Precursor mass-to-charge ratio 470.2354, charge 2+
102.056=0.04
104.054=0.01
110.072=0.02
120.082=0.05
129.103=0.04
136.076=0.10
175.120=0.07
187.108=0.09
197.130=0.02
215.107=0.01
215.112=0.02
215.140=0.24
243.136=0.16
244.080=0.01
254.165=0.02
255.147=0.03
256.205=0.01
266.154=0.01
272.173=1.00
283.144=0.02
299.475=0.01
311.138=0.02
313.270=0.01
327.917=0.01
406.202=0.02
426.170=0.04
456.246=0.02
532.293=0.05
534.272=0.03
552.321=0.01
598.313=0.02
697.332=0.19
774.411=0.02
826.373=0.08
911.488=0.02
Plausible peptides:
* LEYFDPR, probability 99%
Mods: none; Formula: C44H62N10O13; Calculated mass: 938.4498 Da; Share of listed intensity explained: 82%; Residues the ladder does not order: F4-D5
Labelled peaks:
m/z 272.17: y2
m/z 215.14: a2
m/z 697.33: y5
m/z 243.14: b2
m/z 136.08: Imm-Y
m/z 826.37: y6
m/z 175.12: y1
m/z 120.08: Imm-F
m/z 426.17: int(YFD)
m/z 102.06: Imm-E
m/z 534.27: y4
m/z 255.15: y2-NH3
m/z 254.17: y2-H2O
m/z 406.20: b3

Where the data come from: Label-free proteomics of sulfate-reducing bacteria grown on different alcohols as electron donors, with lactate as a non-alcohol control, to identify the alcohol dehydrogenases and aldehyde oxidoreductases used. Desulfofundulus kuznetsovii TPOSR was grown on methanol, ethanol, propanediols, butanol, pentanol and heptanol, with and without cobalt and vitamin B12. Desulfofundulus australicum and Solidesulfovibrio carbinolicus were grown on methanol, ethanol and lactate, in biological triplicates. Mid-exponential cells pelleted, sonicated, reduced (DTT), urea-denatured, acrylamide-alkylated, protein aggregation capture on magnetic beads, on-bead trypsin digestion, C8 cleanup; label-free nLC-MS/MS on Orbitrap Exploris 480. Sample details: material: cells; genotype: wild type; treatment: electron donor: ethanol; dose: 20 mM; medium: sulfate basal medium with cobalt and vitamin B12; time: mid-exponential phase. Protease for the digest: trypsin. Acquisition details: instrument Orbitrap Exploris 480, fragmentation HCD.